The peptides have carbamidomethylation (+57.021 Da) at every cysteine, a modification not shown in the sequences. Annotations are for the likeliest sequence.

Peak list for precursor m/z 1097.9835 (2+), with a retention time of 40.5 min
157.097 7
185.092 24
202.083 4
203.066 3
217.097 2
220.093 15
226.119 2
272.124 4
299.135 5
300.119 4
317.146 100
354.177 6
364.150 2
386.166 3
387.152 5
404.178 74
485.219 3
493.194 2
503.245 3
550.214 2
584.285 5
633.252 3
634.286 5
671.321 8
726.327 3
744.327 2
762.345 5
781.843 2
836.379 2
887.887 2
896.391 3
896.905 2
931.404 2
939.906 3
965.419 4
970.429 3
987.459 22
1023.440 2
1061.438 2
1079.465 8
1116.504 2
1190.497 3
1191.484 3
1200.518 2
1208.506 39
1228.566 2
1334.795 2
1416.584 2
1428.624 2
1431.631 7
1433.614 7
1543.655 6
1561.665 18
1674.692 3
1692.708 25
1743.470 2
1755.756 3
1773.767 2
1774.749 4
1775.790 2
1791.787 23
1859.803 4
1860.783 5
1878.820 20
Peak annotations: 157.097 int(SP-28), 185.092 int(SP), 202.083 y(2)-18, 203.066 y(2)-17, 217.097 b(2)-18, 220.093 y(2), 226.119 int(PQ), 272.124 int(SPS), 299.135 y(3)-18, 300.119 y(3)-17, 317.146 y(3), 354.177 int(PQQ), 364.150 b(3), 386.166 y(4)-18, 387.152 y(4)-17, 404.178 y(4), 485.219 int(PQQM), 493.194 b(4), 503.245 y(5), 550.214 b(5), 584.285 int(PQQMV), 633.252 b(6)-18, 634.286 y(6), 671.321 int(PQQMVS), 744.327 y(7)-18, 762.345 y(7), 836.379 b(8), 887.887 b(16)-17^2, 896.391 b(16)^2, 931.404 b(17)-17^2, 939.906 b(17)^2, 965.419 b(9), 970.429 y(9)-17, 987.459 y(9), 1023.440 b(19)-17^2, 1079.465 b(10), 1116.504 y(10), 1190.497 b(11)-18, 1191.484 b(11)-17, 1208.506 b(11), 1416.584 b(13)-17, 1433.614 b(13), 1543.655 b(14)-18, 1561.665 b(14), 1674.692 b(15)-18, 1692.708 b(15), 1773.767 b(16)-18, 1774.749 b(16)-17, 1791.787 b(16), 1878.820 b(17)
Top hit: FSEEGTGKENEPQQMVSPSN
Conf.: 0.99
Other possibilities: none
PTMs: none | Molecular formula: C90H139N25O37S | Share of listed intensity explained: 93% | Backbone bonds with an ion: 13 of 19 | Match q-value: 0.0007 | From protein: Zinc finger protein 106 (ZNF106, Q9H2Y7) | Location: 877-896 | Species: Homo sapiens | Neutral mass: 2193.952 Da

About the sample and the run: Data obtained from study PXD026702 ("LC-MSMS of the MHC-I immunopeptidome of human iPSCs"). organism=Homo sapiens. Sample conditions: strain: Fibro-iPSC; material: cells; treatment: untreated; extract: MHC class I immunoprecipitation (W6/32). No digest: the peptides were measured without adding a protease. Tandem mass spectra were obtained on Q Exactive HF.